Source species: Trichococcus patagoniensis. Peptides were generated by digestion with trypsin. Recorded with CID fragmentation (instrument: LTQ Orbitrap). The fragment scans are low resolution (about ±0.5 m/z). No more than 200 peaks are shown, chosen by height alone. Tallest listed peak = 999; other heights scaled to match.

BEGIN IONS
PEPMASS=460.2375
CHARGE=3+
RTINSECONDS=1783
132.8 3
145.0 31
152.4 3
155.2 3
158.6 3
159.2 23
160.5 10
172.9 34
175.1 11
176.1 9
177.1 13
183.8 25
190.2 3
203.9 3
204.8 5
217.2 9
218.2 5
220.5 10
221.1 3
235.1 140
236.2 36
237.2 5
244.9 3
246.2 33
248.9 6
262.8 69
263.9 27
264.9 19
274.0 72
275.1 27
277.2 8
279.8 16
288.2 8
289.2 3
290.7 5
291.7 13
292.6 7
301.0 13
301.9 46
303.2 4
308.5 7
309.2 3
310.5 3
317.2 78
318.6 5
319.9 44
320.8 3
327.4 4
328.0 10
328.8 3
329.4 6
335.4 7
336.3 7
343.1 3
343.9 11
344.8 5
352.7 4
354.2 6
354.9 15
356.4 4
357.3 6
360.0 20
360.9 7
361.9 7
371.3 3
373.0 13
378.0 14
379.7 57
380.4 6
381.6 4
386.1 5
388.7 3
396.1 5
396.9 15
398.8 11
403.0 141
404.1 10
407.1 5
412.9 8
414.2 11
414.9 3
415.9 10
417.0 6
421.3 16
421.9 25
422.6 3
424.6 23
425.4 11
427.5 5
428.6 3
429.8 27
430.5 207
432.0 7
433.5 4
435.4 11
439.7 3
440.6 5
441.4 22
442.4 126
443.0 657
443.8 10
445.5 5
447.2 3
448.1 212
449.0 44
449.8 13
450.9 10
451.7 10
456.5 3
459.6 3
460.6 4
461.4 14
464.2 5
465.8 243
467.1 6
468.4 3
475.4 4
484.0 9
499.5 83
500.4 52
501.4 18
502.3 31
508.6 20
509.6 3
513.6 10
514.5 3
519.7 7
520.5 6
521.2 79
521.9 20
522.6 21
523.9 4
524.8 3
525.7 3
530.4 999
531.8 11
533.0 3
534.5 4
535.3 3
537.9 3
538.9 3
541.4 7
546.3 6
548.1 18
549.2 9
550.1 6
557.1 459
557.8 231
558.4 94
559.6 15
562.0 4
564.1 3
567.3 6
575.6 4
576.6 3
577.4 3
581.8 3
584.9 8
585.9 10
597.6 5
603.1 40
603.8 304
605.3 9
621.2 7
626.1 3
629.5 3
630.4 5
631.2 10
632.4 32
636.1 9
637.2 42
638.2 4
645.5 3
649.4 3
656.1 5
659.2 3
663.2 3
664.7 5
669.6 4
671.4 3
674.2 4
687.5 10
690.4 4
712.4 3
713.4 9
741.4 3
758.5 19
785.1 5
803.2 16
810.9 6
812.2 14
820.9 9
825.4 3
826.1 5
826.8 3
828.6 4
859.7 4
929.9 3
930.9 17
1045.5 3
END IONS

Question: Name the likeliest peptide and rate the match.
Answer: DGFEATAEKLAAR (99%)

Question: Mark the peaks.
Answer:
a2	145.0
y3^2	159.2
y2	246.2
y3	317.2
y7^2	379.7
y11^3 or b8-17^2	403.0
y8^2 or y4	430.5
y9^2	465.8
b5-18	502.3
y10^2	530.4
y5	558.4
y5+i	559.6
y11^2	603.8
y12^2	632.4

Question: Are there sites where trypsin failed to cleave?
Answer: Yes: after K9 (1 in all).

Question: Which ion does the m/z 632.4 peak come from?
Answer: That peak, m/z 632.4, is y12^2: the last 12 residues (GFEATAEKLAAR), charge 2+.

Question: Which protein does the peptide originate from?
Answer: Serine--tRNA ligase (serS, A0A2T5IIC9), residues 9 to 21.

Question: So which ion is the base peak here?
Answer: That peak, m/z 530.4, is y10^2: the last 10 residues (EATAEKLAAR), charge 2+.